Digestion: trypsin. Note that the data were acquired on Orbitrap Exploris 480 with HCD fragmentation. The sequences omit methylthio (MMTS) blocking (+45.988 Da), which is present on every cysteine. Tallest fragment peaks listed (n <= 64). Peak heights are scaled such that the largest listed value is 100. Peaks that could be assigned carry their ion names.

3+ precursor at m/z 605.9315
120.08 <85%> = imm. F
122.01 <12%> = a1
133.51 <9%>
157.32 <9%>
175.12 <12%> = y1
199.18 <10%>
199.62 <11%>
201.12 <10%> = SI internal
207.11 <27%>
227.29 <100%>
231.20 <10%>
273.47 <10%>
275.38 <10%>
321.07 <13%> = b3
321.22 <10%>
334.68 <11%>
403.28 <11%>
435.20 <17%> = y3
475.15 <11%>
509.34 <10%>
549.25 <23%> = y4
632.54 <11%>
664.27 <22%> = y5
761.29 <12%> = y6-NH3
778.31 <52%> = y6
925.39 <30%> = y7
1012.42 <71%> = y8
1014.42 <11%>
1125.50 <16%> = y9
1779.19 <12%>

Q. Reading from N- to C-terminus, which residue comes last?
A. That is arginine (R).

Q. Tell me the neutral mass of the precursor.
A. Computed: 1814.773 Da. Method: (m/z − 1.00728) × 3.

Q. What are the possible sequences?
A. CGNVASILSFNDNMER - very strong